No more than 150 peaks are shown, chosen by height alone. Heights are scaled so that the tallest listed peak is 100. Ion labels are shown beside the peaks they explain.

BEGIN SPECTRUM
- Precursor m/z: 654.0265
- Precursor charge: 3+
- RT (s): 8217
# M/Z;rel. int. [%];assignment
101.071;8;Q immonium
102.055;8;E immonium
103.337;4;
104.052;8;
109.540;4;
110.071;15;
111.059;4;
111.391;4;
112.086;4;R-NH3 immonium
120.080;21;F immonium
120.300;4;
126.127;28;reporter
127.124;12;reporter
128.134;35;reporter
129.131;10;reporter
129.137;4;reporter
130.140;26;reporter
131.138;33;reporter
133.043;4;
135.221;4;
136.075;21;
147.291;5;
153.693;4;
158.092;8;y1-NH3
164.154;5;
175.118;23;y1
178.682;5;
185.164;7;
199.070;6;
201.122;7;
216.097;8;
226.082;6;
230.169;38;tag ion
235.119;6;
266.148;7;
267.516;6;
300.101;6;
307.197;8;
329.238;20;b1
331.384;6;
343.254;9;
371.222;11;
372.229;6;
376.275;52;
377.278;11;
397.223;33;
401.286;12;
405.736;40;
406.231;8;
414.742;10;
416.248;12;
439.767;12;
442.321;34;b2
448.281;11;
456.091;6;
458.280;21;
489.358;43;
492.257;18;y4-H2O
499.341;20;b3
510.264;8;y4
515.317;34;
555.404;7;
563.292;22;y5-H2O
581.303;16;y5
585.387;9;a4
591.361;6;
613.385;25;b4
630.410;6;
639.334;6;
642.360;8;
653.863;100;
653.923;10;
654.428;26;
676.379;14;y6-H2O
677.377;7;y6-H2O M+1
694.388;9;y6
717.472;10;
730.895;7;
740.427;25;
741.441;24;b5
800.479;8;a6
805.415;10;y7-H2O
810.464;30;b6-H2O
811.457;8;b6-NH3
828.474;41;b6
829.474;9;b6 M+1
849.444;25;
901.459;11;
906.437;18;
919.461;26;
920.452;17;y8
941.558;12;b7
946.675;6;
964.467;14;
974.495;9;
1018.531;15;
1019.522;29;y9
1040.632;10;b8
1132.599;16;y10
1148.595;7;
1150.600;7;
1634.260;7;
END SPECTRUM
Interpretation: [+229.1629]-VIGNQSLVN[-17.0265]ELAFTSR
ID confidence: moderate, 75%
Could also be: anything else (very low, 25%)
Measured neutral mass: 1959.058 Da

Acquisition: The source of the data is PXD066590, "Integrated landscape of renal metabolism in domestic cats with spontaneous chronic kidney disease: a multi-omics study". The sample analysed here came from Felis catus. Sample conditions: material: kidney cortex. The enzyme used for digestion was trypsin. The experiment used Orbitrap Fusion Lumos as its mass spectrometer.